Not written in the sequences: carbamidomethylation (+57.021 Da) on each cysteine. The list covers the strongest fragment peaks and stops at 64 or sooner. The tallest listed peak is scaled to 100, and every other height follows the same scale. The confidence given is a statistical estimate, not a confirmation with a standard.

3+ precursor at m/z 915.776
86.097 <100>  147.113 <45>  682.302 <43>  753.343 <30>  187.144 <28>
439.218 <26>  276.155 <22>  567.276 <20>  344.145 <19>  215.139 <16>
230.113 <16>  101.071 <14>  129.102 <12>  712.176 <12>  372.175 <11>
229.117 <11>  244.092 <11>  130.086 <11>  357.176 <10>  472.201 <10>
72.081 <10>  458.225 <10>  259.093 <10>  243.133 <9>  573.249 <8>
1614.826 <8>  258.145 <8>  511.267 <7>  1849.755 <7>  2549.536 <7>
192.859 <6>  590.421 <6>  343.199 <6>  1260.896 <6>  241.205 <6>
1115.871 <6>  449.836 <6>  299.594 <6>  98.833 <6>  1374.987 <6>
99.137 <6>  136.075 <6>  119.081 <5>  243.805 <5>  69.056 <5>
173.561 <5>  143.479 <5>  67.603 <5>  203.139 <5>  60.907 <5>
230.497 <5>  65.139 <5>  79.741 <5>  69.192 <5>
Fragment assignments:
imm(L/I): 86.097
y1+: 147.113
y5+: 682.302
y6+: 753.343
int(TI-CO): 187.144
y3+: 439.218
y2+: 276.155
y4+: 567.276
int(LDD): 344.145
int(TI): 215.139
int(TQ): 230.113
imm(Q): 101.071
y1-H2O+: 129.102
int(LEE): 372.175
int(ID): 229.117
b2+: 244.092
y1-NH3+: 130.086
b3+: 357.176
int(QLDD): 472.201
int(DITQ): 458.225
int(EE): 259.093
int(LE): 243.133
y2-H2O+: 258.145
int(ITQ): 343.199
imm(Y): 136.075
Candidate peptides:
#1 DQIHTIDITQLDDLEELADQYEK, probability 0.90
Chemical formula: C118H185N29O46
Protein's organism: Cryptococcus neoformans
Observed mass: 2744.306 Da
Order not shown by the fragments: D1-Q2, H4-L17

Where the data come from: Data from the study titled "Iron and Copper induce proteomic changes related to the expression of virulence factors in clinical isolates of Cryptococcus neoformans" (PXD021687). The analysed material came from Cryptococcus neoformans VNI. Experimental condition: strain: clinical isolate 2807 (VNI); material: cytoplasmic protein extract of yeast cells; medium: minimal medium. enzyme=trypsin. The peptides were measured on Q Exactive HF.